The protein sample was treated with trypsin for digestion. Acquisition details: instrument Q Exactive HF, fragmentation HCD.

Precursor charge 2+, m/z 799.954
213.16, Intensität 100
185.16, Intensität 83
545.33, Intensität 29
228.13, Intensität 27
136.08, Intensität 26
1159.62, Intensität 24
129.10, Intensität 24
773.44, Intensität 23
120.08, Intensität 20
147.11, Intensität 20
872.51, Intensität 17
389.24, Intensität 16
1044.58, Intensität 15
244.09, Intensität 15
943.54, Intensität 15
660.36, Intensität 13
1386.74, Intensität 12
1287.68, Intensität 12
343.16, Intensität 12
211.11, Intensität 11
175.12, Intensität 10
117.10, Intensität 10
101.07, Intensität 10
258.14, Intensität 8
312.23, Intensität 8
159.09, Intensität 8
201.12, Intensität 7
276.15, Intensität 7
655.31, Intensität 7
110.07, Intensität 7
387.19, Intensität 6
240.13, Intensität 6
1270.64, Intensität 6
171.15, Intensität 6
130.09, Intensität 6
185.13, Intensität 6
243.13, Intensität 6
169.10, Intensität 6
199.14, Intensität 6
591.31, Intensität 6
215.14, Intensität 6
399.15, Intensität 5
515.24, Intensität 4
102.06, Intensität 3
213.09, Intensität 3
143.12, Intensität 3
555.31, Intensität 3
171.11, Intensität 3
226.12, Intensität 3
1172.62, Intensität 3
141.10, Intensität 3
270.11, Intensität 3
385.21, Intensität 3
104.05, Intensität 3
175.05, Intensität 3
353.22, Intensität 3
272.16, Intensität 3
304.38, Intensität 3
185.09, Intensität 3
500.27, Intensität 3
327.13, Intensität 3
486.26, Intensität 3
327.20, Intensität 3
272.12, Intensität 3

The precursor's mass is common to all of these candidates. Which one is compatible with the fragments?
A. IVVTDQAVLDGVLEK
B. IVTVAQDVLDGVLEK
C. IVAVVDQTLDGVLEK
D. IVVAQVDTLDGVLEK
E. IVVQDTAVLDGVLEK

E, sequence IVVQDTAVLDGVLEK. How many b and y ions match? 12 for A, 9 for B, 8 for C, 10 for D and 15 for E.

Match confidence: very strong, 99%
Interpreted peaks:
147.11	y1
276.15	y2
389.24	y3
545.33	y5
660.36	y6
773.44	y7
872.51	y8
943.54	y9
1044.58	y10
1159.62	y11
1287.68	y12
1386.74	y13
213.16	b2
312.23	b3
555.31	b5
129.10	y1-H2O
130.09	y1-NH3
258.14	y2-H2O
1270.64	y12-NH3
185.16	a2
143.12	internal-AV-CO
171.11	internal-AV
171.15	internal-VV-CO
199.14	internal-VV
215.14	internal-LE-CO
228.13	internal-VQ
243.13	internal-LE
244.09	internal-QD
272.12	internal-DGV
272.16	internal-TAV
327.20	internal-VVQ
343.16	internal-VQD
385.21	internal-VLDG
387.19	internal-DTAV
101.07	imm(Q)
102.06	imm(E)